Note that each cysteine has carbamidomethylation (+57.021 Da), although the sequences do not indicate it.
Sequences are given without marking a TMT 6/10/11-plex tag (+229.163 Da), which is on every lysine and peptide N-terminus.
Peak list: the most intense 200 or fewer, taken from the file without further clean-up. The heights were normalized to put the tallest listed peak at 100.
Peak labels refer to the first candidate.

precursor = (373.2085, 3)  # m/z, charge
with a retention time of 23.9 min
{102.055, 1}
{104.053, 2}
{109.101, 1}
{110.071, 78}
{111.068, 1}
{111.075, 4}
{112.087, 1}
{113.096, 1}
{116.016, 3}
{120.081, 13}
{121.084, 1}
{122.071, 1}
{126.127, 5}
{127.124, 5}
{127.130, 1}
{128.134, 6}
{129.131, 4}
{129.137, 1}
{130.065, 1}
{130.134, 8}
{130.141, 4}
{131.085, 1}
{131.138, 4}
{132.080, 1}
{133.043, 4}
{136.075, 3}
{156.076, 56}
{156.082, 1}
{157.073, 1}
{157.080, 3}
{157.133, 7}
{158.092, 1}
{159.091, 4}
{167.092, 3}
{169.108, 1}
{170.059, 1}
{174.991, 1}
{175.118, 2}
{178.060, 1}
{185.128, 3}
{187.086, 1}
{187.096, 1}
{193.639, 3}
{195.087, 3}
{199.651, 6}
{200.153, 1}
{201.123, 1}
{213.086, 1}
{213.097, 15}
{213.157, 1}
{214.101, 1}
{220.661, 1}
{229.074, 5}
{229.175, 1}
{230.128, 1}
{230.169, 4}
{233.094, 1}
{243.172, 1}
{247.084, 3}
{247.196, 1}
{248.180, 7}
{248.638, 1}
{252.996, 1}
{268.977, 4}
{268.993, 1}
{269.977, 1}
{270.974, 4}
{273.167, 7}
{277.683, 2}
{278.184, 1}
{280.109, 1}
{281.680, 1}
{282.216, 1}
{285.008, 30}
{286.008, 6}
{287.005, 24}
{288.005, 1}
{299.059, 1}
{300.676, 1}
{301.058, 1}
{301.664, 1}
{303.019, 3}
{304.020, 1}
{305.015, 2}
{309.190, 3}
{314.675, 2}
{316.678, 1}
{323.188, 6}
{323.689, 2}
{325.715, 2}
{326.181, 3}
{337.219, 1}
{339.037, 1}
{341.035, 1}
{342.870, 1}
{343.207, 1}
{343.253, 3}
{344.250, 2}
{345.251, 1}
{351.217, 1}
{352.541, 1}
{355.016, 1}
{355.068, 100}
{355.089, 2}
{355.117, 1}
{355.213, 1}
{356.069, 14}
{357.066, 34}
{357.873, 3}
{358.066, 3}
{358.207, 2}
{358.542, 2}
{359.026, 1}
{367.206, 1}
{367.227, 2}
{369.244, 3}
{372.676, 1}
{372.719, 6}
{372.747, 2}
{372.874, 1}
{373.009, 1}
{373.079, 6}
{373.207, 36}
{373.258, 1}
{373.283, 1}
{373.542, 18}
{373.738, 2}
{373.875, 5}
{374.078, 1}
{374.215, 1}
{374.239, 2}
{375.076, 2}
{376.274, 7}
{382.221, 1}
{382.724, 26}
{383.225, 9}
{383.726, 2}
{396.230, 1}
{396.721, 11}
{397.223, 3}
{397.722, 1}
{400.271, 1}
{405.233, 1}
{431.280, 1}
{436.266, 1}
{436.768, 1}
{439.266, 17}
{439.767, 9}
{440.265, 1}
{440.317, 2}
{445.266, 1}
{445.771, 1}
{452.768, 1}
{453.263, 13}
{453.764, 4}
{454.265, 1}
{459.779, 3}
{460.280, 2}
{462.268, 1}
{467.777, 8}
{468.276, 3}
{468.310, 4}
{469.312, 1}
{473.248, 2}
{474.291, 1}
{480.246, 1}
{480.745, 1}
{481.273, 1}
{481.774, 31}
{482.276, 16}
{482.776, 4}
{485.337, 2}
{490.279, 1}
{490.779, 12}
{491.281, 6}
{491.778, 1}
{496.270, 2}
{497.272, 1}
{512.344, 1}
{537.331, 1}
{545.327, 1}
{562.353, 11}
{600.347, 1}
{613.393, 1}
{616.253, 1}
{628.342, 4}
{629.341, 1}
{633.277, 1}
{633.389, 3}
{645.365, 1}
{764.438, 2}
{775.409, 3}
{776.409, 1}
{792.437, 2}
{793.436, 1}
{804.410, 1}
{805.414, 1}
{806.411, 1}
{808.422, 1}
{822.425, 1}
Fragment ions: imm H at 110.071, imm H M+1 at 111.075, imm R-NH3 at 112.087, imm F at 120.081, imm F M+1 at 121.084, tag reporter at 126.127, tag reporter at 127.124, tag reporter at 127.130, tag reporter at 128.134, tag reporter at 129.131, tag reporter at 129.137, tag reporter at 130.134, tag reporter at 130.141, tag reporter at 131.138, imm C(cam) at 133.043, y1 at 156.076, y1 M+1 at 157.080, b1²⁺ at 193.639, y2-H2O at 195.087, y2 at 213.097, y2 M+1 at 214.101, intact tag at 230.169, b2²⁺ at 243.172, b3-NH3²⁺ at 314.675, b3²⁺ at 323.188, b3²⁺ M+1 at 323.689, y3 at 326.181, prec-H2O³⁺ at 367.206, prec³⁺ at 373.207, prec³⁺ M+1 at 373.542, prec³⁺ M+2 at 373.875, b4²⁺ at 396.721, b4²⁺ M+1 at 397.223, b4²⁺ M+2 at 397.722, b5²⁺ at 453.263, b5²⁺ M+1 at 453.764, b5²⁺ M+2 at 454.265, b2-NH3 at 468.310, b2-NH3 M+1 at 469.312, y4 at 473.248, b6²⁺ at 481.774, b6²⁺ M+1 at 482.276, b6²⁺ M+2 at 482.776, b2 at 485.337, b3-NH3 at 628.342, b3-NH3 M+1 at 629.341, y5 at 633.277, b3 at 645.365, a4 at 764.438, b4-NH3 at 775.409, b4-NH3 M+1 at 776.409, b4 at 792.437, b4 M+1 at 793.436
What it could be:
1. RVCFLGH 99%
Modifications: only the fixed ones; Residues the ladder does not order: none

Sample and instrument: The material is from Oceanidesulfovibrio marinus. The sample: run type: fraction series; strain: CS1; material: cells. Digest: trypsin. Note that the data were acquired on Q Exactive Plus with HCD fragmentation.